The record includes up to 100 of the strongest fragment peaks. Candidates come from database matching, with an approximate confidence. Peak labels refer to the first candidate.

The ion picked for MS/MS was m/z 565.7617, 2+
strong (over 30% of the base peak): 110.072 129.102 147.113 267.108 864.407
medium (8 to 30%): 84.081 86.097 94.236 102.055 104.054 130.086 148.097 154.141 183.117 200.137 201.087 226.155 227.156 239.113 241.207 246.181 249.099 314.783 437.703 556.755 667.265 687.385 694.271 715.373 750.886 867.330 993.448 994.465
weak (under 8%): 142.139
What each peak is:
147.113: y1
246.181: y2
864.407: y8
993.448: y9
267.108: b2
667.265: b6
129.102: y1-H2O
130.086: y1-NH3
249.099: b2-H2O
867.330: b8-H2O
239.113: a2
556.755: parent-H2O++
201.087: EA internal
84.081: immonium K-NH3
102.055: immonium E
104.054: immonium M
110.072: immonium H
Best match: HEAEEAMSVK
Posterior probability: 0.99
Modifications: none
Elemental formula: C46H75N13O18S
Mass error: +1.3 ppm
Explained intensity: 72%
Observed mass: 1129.509 Da

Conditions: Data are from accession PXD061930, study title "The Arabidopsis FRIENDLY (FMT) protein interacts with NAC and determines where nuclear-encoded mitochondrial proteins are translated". The material is from Arabidopsis thaliana. The study asks which proteins are near the Arabidopsis FRIENDLY (FMT) protein during translation, using TurboID proximity labelling. Seedlings expressing Turbo-FMT or the Turbo-YFP control were labelled with biotin, with or without prior cycloheximide to block translation. Biotinylated proteins were purified and identified by LC-MS/MS. Conditions of this sample: material: seedlings; time: 8 days growth, 6 h biotin labelling; medium: liquid medium; extract: streptavidin-purified biotinylated proteins, on-bead trypsin digest. Protease used: trypsin. Spectrometer: Q Exactive Plus.